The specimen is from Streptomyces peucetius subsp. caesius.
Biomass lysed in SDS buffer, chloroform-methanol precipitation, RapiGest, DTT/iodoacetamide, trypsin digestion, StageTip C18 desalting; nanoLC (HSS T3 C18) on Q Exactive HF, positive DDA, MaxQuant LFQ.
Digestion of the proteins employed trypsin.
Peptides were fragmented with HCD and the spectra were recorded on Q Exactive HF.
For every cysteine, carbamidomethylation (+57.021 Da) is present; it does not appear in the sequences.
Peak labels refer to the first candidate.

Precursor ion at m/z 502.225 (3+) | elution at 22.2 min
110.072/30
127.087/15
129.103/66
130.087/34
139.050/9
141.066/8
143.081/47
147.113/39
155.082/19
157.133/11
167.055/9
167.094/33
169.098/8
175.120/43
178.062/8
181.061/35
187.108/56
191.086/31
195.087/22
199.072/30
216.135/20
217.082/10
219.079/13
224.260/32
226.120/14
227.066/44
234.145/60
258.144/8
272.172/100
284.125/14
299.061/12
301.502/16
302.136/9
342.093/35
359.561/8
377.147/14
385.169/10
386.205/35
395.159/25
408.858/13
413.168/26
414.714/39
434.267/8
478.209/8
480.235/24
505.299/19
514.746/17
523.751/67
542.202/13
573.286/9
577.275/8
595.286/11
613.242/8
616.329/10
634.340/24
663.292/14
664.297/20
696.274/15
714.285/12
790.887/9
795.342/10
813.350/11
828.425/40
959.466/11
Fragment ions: 147.113: y1 | 234.145: y2 | 434.267: y4 | 505.299: y5 | 634.340: y6 | 386.205: y7(2+) | 828.425: y8 | 414.714: y8(2+) | 959.466: y9 | 480.235: y9(2+) | 523.751: y10(2+) | 573.286: y11(2+) | 129.103: y1-H2O | 130.087: y1-NH3 | 216.135: y2-H2O | 616.329: y6-H2O | 514.746: y10-H2O(2+) | 227.066: b2-H2O | 342.093: b3-H2O | 217.082: a2 | 284.125: int DVS-H2O | 302.136: int DVS | 110.072: H immonium
Best match: EDDVSMGHEATVSK
ID confidence: very high
Runners-up: -
Theoretical neutral mass: 1503.6511 Da | Intensity explained: 45% | Backbone bonds with an ion: 10 of 13 | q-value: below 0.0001 | Protein: Fe-S cluster assembly protein SufB (sufB, A0ABY6I3C7) | Protein's organism: Streptomyces peucetius | Precursor neutral mass: 1503.653 Da | Stretches of unproven order: E1-D3, T11-V12